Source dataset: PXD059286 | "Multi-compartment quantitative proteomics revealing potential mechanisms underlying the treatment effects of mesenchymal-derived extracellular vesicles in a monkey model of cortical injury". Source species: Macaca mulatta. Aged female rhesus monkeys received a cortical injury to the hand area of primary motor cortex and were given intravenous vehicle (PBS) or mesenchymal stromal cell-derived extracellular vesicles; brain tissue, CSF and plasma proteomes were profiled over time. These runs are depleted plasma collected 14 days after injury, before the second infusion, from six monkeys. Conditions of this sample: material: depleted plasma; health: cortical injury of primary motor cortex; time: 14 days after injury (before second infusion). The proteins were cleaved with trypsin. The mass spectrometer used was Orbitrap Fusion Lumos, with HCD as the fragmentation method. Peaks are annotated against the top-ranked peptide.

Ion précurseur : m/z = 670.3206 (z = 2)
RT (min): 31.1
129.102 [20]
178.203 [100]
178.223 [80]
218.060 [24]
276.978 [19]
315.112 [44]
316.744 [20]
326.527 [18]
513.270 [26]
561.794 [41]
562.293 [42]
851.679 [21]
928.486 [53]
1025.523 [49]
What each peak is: y9 928.486 | y10 1025.523 | y10++ 513.270 | y11++ 561.794 | b2 218.060 | b3 315.112 | y1-H2O 129.102 | y11++ isotope 562.293
Suggested sequence: C[Carbamidomethyl]GPPPPISNGDTK
Estimated probability: 90%
Mods: carbamidomethylation on C1
Error: +2.1 ppm
Explained intensity: 54%
Bond coverage: 3 of 12
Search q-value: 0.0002
Organism: Macaca mulatta
Order taken from the database: C1-G2, P5-K13